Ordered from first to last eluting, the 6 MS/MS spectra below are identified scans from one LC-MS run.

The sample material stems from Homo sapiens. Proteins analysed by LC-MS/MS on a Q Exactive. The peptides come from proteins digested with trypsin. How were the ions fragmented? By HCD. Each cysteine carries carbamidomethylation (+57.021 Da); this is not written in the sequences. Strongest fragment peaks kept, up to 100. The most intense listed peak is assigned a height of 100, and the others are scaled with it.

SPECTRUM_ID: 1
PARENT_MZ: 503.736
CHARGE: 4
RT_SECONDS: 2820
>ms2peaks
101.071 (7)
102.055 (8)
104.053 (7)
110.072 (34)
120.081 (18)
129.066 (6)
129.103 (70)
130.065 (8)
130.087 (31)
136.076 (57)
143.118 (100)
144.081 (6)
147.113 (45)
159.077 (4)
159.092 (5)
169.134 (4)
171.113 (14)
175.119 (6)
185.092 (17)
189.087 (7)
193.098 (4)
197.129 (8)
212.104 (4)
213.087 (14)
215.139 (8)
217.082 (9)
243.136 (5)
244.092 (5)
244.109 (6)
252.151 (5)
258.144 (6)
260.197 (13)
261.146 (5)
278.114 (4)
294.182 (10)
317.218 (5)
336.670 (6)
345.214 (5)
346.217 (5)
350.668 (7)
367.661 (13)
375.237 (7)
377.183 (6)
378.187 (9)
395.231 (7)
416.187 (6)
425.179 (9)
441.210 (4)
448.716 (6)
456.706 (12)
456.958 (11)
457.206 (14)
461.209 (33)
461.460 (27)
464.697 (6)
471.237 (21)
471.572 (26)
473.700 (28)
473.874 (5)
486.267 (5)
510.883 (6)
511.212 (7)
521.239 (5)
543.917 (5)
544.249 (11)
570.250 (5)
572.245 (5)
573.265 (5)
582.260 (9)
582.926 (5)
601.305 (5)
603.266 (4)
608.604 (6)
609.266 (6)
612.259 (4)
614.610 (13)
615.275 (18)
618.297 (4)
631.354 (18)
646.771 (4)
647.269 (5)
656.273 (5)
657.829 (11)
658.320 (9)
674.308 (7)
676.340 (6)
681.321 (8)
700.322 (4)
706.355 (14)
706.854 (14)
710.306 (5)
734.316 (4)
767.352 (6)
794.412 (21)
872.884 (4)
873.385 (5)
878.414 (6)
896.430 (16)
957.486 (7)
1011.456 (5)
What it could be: {"GIPDGHRHMN[Deamidated]GYGSHTFK": 0.99}
Fragment annotation: a2 143.12; y1-H2O 129.10; imm Y 136.08; y1 147.11; imm H 110.07; y16^4 461.21; y1-NH3 130.09; y16^4+i 461.46; imm F 120.08; y8 896.43; b2 171.11; y16^3 614.61; y2 294.18; y15^3 582.26; imm M 104.05; y3 395.23; y8-H2O 878.41; y8^2 448.72; y6 676.34; y15^2+i 873.39; y5-H2O 601.31; y14^3 543.92; y9 1011.46; y15^2 872.88; int GYG 278.11

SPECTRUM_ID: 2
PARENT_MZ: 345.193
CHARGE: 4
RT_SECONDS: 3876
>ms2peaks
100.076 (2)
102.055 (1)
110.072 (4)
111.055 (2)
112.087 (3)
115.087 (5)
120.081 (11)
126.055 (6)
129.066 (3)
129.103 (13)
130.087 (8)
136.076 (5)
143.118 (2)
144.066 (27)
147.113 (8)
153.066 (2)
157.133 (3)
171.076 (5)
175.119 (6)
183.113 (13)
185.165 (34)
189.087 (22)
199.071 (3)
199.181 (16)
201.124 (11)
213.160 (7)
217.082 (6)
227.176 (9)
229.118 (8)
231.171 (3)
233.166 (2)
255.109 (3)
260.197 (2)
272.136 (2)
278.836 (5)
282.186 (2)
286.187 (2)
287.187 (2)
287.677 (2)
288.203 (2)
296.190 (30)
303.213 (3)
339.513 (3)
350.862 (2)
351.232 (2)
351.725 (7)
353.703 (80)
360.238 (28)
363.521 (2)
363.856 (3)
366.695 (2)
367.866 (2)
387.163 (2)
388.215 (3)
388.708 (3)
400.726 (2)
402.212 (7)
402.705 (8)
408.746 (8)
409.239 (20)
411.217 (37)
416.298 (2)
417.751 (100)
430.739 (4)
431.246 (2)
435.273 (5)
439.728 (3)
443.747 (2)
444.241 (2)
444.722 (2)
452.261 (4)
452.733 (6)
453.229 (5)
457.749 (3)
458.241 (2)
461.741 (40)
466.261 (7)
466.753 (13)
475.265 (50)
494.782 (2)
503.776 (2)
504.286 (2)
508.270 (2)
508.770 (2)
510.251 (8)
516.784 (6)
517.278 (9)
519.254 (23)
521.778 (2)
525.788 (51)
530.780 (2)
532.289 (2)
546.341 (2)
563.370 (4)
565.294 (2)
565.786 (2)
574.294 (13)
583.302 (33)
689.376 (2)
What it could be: {"VLDTN[Deamidated]DRFLRK": 0.99}
Fragment annotation: y6^2 417.75; y8^2 525.79; y7^2 475.27; b10^3 411.22; a2 185.17; y9^2 583.30; y5^2 360.24; int DT-CO 189.09; y6-NH3^2 409.24; y9-H2O^2 574.29; y1-H2O 129.10; y7-NH3^2 466.75; imm F 120.08; int LD-CO 201.12; y8-NH3^2 517.28; y1 147.11; int LD 229.12; y1-NH3 130.09; y6-H2O^2 408.75; b2 213.16; y5-NH3^2 351.73; y7-H2O^2 466.26; int DT 217.08; y8-H2O^2 516.78; y6^3 278.84; y4 563.37; imm R-NH3 112.09; y2 303.21; int DT-H2O 199.07; y3 416.30; int DR 272.14; y2-NH3 286.19; int DRFL 532.29; y8^3 350.86; prec^2 689.38; int N[Deamidated]DR 387.16; y4-NH3 546.34; y4^2 282.19

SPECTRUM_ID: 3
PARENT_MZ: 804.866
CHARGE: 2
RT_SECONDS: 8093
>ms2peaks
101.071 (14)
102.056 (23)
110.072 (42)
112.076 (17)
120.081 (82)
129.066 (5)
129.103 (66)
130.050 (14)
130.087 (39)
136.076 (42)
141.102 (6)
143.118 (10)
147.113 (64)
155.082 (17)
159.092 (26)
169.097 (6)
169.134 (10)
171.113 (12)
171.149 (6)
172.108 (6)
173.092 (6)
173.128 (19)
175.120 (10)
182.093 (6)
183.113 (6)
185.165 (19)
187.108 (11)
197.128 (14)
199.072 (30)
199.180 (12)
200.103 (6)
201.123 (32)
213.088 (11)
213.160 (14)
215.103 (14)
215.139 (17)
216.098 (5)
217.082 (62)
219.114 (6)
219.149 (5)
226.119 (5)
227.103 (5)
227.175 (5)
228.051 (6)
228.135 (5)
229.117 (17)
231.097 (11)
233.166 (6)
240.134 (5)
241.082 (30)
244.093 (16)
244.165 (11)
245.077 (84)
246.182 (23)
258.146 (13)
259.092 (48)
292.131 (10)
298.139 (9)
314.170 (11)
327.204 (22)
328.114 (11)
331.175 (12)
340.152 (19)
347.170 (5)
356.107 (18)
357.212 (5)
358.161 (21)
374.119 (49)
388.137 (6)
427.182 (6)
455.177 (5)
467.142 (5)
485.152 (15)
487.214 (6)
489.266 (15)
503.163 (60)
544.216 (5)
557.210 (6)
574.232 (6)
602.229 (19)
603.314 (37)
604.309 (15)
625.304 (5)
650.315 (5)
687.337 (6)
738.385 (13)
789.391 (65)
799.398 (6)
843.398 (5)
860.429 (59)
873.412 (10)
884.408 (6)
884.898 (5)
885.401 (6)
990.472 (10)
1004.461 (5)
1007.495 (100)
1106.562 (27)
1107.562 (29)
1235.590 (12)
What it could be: {"N[Deamidated]EEEVFAWNNEVK": 0.99}
Fragment annotation: y8 1007.50; b2 245.08; imm F 120.08; y1-H2O 129.10; y6 789.39; y1 147.11; a2 217.08; b4 503.16; y7 860.43; b3 374.12; int EE 259.09; y1-NH3 130.09; y5 603.31; int EV-CO 201.12; int EE-H2O 241.08; y9+i 1107.56; y9 1106.56; imm W 159.09; y2 246.18; imm E 102.06; int EEV 358.16; b5 602.23; int EEV-H2O 340.15; b3-H2O 356.11; int EV 229.12; int NE 244.09; b4-H2O 485.15; y4 489.27; int EE-CO 231.10; y8-NH3 990.47; int EEE 388.14; int FA 219.11; b2-NH3 228.05; a5 574.23; y7-NH3 843.40; int WNNE 544.22; y3-H2O 357.21; int NE-CO 216.10

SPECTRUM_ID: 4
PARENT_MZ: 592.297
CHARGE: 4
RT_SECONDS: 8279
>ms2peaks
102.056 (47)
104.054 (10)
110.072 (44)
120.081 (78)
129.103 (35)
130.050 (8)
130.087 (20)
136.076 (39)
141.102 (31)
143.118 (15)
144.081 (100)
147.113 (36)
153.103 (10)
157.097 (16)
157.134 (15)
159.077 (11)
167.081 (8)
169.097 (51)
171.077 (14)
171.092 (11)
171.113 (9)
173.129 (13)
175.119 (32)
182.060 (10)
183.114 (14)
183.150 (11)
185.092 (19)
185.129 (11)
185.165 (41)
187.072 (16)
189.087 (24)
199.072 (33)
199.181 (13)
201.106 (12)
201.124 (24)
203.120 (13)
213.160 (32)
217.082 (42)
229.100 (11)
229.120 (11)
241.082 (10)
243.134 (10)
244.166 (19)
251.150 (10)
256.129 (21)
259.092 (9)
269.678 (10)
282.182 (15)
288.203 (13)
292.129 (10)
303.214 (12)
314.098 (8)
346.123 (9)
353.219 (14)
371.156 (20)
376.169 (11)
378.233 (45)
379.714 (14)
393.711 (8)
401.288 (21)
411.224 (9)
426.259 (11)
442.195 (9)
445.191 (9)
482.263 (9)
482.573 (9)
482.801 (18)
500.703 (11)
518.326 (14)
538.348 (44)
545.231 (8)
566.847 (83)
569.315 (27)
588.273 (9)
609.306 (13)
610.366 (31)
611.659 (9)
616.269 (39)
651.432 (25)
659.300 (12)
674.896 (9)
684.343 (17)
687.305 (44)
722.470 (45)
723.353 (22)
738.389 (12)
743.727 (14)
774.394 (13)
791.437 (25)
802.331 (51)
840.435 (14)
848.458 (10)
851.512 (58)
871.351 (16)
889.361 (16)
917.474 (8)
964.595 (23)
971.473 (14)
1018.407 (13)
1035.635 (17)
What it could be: {"DERGSAADSEESPAIEAIHLLR": 0.99}
Fragment annotation: y10^2 566.85; y7 851.51; b8 802.33; imm E 102.06; y10^3 378.23; y6 722.47; b7 687.31; y4 538.35; imm H 110.07; a2 217.08; b6 616.27; y1 175.12; y11^2 610.37; y5 651.43; y8 964.60; int SPA 256.13; y3 401.29; y8^2 482.80; y9 1035.64; b9-H2O 871.35; b9 889.36; int PAI 282.18; y9^2 518.33; y15^2 840.44; y2 288.20; b10 1018.41; b10-H2O^2 500.70; y7^2 426.26; y4^2 269.68; int SEE 346.12; a6 588.27; b9^2 445.19; int PAIEA 482.26; int PAIE 411.22; b5 545.23

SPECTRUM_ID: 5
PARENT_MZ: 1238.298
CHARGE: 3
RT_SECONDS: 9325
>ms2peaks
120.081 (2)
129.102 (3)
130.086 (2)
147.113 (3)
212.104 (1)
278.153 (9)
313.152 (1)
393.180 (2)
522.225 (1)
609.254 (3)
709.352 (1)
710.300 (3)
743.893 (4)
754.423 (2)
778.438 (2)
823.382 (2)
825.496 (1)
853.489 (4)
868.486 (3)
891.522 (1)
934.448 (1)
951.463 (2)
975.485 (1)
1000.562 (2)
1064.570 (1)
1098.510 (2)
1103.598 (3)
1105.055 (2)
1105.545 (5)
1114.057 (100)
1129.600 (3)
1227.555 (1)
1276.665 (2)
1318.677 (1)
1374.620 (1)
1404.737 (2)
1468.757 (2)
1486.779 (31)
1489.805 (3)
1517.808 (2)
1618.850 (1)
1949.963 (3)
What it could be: {"[Acetyl]-GVVVLAKSYNEQRIRENIQVFEFQLTSEDMK": 0.90}
Fragment annotation: y18^2 1114.06; y2 278.15; y18-NH3^2 1105.55; b13^2 743.89; y6 710.30; y1-H2O 129.10; y1 147.11; y5 609.25; y3 393.18; y18-H2O^2 1105.06; y9 1098.51; imm F 120.08; y7 823.38; y1-NH3 130.09; y11 1374.62; y10 1227.56; y4 522.23

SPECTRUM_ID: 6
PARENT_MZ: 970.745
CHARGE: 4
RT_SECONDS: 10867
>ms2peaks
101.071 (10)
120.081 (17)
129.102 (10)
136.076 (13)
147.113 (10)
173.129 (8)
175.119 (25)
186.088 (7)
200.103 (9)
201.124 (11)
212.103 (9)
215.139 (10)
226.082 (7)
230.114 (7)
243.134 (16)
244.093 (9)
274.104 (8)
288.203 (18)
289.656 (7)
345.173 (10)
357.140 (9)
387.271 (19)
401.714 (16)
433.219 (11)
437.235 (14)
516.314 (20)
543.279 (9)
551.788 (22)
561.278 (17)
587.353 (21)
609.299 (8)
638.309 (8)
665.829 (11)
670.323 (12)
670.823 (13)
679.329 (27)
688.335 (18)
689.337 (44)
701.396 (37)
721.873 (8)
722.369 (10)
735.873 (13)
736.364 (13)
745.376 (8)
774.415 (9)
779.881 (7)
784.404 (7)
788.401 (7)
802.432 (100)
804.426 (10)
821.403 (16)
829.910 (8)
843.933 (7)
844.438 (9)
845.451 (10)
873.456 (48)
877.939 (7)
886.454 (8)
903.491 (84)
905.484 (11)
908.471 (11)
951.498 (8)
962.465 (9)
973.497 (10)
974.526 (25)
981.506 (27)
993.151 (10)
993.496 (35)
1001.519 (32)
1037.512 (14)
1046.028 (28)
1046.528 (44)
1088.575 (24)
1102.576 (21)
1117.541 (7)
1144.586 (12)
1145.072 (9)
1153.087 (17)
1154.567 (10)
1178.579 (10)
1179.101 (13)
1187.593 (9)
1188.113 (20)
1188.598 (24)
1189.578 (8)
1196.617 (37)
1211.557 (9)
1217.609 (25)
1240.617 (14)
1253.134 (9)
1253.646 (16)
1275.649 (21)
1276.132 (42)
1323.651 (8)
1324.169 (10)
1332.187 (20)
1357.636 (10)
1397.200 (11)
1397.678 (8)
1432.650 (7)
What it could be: {"RFEQQLAQTDGTLSTLEFQREAIENATTNAEVLR": 0.99}
Fragment annotation: b6 802.43; y8 903.49; b7 873.46; y18^2+i 1046.53; b5 689.34; y21^2 1196.62; y6 701.40; b8 1001.52; y18^2 1046.03; y17^2 981.51; b12-H2O^2 679.33; y1 175.12; y9 974.53; b10 1217.61; y10 1088.58; b9^2 551.79; y5 587.35; b22^2 1275.65; b9 1102.58; y21-NH3^2 1188.11; y4 516.31; b23^2 1332.19; y3 387.27; b12^2 688.34; y2 288.20; y20^2 1153.09; imm F 120.08; b4 561.28; y22^2+i 1253.65; b6^2 401.71; int LE 243.13; b7^2 437.24; y18-NH3^2 1037.51; b13-H2O^2 735.87; b13-NH3^2 736.36; y20-NH3^2 1144.59; int LS 201.12; b3 433.22; imm Q 101.07; b26^3 993.15; int TL 215.14; b5^2 345.17; b12-H2O 1357.64; b9-NH3^2 543.28; int AQ 200.10; int QT-H2O 212.10; y21-H2O^2 1187.59; y22^2 1253.13; y15^2+i 844.44; int EN 244.09; y8-NH3 886.45; b23-NH3^2 1323.65; int LS-CO 173.13; int TDG 274.10; b10^2 609.30; b15-H2O^2 829.91; b6-H2O 784.40; int EN-H2O 226.08; int QT 230.11; b14-NH3^2 779.88; int NA 186.09; b14^2 788.40; y15^2 843.93